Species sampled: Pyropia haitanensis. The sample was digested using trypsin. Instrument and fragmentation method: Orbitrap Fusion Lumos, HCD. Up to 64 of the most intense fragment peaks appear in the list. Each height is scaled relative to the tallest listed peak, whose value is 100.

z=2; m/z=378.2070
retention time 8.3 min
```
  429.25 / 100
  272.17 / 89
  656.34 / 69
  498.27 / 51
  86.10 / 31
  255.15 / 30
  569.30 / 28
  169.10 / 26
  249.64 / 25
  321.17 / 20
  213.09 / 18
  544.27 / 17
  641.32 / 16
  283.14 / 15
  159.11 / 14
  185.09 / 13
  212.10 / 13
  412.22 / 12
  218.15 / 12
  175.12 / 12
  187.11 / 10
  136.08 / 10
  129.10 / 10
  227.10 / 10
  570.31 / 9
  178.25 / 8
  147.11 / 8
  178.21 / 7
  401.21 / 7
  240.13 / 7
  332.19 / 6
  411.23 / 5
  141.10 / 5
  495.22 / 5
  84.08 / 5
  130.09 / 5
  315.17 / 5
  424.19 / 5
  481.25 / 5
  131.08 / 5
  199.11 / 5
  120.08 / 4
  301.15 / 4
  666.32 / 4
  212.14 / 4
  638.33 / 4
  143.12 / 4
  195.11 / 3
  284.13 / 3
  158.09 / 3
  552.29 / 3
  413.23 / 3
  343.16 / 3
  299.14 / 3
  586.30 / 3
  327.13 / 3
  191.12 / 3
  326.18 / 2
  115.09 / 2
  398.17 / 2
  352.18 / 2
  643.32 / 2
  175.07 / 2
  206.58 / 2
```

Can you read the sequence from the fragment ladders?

The 2+ precursor ion, m/z 378.2070, has neutral mass 754.399 Da.

Stepping through the y ions from the C-terminus, beginning from water plus a proton (19.018):
y1 175.12: +156.10 = R
y2 272.17: +97.05 = P
y3 401.21: +129.04 = E
y4 498.27: +97.06 = P
y5 569.30: +71.03 = A
y6 656.34: +87.04 = S
Mass difference, last y ion to MH+: 99.07 = V

The sequence assigned to this spectrum is VSAPEPR, and its computed mass is 754.397 Da.

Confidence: 0.99
Marked peaks:
158.09 y1-17
159.11 a2
169.10 b2-18
175.12 y1
187.11 b2
199.11 internal PE-28
227.10 internal PE
240.13 b3-18
249.64 y4(2+)
255.15 y2-17
272.17 y2
401.21 y3
498.27 y4
569.30 y5
656.34 y6